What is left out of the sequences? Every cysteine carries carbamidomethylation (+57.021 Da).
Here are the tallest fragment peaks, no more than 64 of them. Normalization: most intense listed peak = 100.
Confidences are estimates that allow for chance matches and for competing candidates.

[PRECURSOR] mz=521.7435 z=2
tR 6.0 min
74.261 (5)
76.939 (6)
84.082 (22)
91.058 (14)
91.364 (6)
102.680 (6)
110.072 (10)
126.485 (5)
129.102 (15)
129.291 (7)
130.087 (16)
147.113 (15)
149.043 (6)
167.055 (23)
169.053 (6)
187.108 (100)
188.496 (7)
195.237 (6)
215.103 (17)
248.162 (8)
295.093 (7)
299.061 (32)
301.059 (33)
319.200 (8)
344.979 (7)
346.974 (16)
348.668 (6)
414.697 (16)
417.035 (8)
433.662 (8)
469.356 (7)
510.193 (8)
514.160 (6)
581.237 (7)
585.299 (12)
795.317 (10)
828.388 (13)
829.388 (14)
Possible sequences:
* DVDQHEATK (0.99)
Modifications: none; Molecular formula: C42H67N13O18; Theoretical neutral mass: 1041.4727 Da; Backbone bonds with an ion: 5 of 8; Order taken from the database: D1-V2, D3-Q4, H5-E6
Explained peaks:
* 84.082 = imm K-NH3
* 110.072 = imm H
* 129.102 = y1-H2O
* 130.087 = y1-NH3
* 147.113 = y1
* 187.108 = a2
* 215.103 = b2
* 248.162 = y2
* 319.200 = y3
* 348.668 = y6-NH3 2+
* 414.697 = y7 2+
* 510.193 = int. DQHE
* 585.299 = y5
* 828.388 = y7

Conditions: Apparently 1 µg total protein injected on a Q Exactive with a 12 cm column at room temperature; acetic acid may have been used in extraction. The digestion used trypsin. Peptides were fragmented with HCD.